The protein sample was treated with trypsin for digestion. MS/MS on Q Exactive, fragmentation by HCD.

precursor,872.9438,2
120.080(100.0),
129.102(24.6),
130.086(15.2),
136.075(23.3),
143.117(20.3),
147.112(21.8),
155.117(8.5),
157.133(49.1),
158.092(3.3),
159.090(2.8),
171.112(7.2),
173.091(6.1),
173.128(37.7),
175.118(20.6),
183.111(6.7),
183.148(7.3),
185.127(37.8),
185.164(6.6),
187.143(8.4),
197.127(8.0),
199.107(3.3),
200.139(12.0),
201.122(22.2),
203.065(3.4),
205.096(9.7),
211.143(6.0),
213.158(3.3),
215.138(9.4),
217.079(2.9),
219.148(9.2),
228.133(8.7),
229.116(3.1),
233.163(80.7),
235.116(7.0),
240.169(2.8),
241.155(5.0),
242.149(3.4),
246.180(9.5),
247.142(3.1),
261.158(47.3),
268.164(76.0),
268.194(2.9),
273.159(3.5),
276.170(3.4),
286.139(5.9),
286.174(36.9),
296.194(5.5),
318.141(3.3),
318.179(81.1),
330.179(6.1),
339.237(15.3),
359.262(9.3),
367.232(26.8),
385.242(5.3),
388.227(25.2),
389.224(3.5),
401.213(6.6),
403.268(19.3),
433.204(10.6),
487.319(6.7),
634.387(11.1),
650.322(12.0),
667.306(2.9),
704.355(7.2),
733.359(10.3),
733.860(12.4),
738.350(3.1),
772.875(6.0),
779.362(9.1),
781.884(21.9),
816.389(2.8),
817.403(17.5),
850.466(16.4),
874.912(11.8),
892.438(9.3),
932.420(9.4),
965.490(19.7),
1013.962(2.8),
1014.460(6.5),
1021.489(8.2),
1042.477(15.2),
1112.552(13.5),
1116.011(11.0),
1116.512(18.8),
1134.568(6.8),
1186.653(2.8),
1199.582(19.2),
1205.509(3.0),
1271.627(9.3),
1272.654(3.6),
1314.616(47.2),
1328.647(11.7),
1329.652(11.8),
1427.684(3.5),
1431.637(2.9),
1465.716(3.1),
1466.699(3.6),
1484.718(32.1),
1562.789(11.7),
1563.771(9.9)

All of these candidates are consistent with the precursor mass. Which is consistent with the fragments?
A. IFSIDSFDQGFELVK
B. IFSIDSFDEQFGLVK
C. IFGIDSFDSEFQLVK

C; IFGIDSFDSEFQLVK.

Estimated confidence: confident, 99%
Peak labels: 120.08 immonium F | 129.10 y(1)-H2O | 130.09 y(1)-NH3 | 147.11 y(1) | 233.16 a(2) | 246.18 y(2) | 261.16 b(2) | 286.14 internal-GID | 318.18 b(3) | 359.26 y(3) | 433.20 internal-FGID | 487.32 y(4) | 634.39 y(5) | 733.86 y(13)-H2O++ | 816.39 y(14)++ | 850.47 y(7) | 965.49 y(8) | 1112.55 y(9) | 1199.58 y(10) | 1314.62 y(11) | 1427.68 y(12) | 1466.70 y(13)-H2O | 1484.72 y(13)